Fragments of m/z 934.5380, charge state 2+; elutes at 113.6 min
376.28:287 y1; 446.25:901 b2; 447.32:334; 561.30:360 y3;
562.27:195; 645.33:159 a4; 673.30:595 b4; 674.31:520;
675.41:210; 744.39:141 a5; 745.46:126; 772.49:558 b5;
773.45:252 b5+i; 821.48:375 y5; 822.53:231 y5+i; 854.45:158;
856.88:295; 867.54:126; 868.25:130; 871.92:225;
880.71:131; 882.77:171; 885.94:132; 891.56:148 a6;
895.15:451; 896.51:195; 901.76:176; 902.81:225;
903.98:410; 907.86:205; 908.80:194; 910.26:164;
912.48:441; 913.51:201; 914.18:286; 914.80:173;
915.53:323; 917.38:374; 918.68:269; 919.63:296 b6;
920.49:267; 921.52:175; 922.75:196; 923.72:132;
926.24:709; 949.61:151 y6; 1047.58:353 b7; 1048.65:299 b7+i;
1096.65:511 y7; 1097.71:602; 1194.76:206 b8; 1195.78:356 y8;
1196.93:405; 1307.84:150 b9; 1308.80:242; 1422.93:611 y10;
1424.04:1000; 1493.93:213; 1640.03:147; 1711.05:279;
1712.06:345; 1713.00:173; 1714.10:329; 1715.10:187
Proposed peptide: [TMT6plex]-TDGK[Acetyl]VFQFLNAK[TMT6plex], 99%
Modifications: a TMT 6/10/11-plex tag on the N-terminus, acetylation on K4 and a TMT 6/10/11-plex tag on K12
Chemical formula: C81[13C]8H140N18[15N]2O23
Theoretical neutral mass: 1867.0609 Da
Precursor error: +0.3 ppm
Explained intensity: 36%
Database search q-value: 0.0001
Protein's organism: Homo sapiens
Measured neutral mass: 1867.061 Da
Residues whose order the peaks leave open: T1-D2, G3-K4, N10-A11

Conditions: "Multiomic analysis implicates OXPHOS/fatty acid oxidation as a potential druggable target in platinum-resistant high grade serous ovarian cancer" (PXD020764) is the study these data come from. The sample was prepared from Homo sapiens. Paired high grade serous ovarian cancer cell lines taken from three patients before and after acquiring platinum resistance were treated with carboplatin (8 and 24 hours) or vehicle, in biological triplicate, and profiled by multiomics to find pathways linked to resistance. These runs are the acetylome of the cell lines, multiplexed as six TMT-10plex groups, each with a pooled bridge channel. Sample conditions: material: cells; health: high grade serous ovarian cancer; extract: acetyl-lysine peptide enrichment (acetylome); multiplexed conditions: cell line pairs (platinum-sensitive and resistant), carboplatin 8 h, 24 h or vehicle, plus bridge channel. The proteins were cleaved with trypsin. Acquired on Orbitrap Fusion with CID. Fragment m/z values are accurate only to about 0.5.